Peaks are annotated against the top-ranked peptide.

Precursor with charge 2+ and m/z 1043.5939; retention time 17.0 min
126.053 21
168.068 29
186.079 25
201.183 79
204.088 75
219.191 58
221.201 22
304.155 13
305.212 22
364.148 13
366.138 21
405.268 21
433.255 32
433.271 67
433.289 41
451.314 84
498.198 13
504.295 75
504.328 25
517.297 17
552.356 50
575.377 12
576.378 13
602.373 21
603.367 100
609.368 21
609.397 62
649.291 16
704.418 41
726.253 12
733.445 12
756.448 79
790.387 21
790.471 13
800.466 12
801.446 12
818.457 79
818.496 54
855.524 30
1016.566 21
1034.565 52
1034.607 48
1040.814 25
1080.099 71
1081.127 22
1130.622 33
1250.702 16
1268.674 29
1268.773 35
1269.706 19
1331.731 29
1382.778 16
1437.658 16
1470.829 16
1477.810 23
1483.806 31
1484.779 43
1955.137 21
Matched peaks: 451.314 (y1 +K(itraq8)); 552.356 (y2 +T); 609.397 (y3 +G); 756.448 (y4 +F); 855.524 (y5 +V); 1382.778 (y10); 1483.806 (y11 +T); 433.271 (b1 +(itraq8)-Q); 603.367 (b3 +AV); 704.418 (b4 +T); 818.457 (b5 +N); 1016.566 (b7 +PT); 1130.622 (b8 +N); 1477.810 (b11 +TVF); 1250.702 (y9-H2O); 800.466 (b5-H2O); 801.446 (b5-NH3); 575.377 (a3); 790.471 (a5); 305.212 (tag ion)
Assignment: (itraq8)-QAVTNPTNTVFGTK(itraq8) 0.99
PTMs: an iTRAQ 8-plex tag on the N-terminus and an iTRAQ 8-plex tag on K14
Formula: C78[13C]14H152N24[15N]2O28
Mass error: +2.5 ppm
Explained intensity: 41%
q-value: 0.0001
Neutral mass: 2085.173 Da

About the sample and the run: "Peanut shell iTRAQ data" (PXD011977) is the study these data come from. Organism(s): Arachis hypogaea. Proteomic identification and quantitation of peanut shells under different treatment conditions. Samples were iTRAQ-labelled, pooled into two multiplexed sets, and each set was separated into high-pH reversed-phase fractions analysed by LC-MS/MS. Experimental condition: run type: fraction series; material: shell; extract: high-pH reversed-phase peptide fraction; itraq channels: mixed treatment conditions. Enzyme: trypsin. The peptides were measured on TripleTOF 5600.